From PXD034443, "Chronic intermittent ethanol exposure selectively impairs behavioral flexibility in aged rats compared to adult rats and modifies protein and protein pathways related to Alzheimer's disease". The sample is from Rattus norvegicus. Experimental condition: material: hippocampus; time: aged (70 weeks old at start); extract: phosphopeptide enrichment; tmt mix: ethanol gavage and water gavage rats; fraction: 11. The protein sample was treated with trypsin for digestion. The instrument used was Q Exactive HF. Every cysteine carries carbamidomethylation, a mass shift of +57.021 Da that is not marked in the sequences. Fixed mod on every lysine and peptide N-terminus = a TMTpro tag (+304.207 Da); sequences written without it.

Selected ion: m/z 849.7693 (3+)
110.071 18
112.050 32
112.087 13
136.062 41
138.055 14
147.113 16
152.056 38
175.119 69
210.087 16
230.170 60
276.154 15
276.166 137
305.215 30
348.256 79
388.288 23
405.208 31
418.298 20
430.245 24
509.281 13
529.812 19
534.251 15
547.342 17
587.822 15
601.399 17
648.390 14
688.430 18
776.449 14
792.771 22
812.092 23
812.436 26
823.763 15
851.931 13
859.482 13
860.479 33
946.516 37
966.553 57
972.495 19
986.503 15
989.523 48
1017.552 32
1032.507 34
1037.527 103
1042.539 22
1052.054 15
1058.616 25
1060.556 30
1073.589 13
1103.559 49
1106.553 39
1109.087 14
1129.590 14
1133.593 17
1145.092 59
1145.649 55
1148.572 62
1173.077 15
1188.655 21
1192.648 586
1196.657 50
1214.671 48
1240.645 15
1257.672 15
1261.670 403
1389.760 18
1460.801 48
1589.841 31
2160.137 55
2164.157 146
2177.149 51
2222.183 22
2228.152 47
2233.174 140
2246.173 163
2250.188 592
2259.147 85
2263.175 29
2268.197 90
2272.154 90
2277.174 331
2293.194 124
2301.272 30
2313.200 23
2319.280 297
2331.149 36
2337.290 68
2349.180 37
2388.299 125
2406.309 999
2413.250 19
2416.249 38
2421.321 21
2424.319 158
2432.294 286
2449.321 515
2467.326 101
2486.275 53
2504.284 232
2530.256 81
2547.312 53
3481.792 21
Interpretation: unassigned
Precursor neutral mass: 2546.286 Da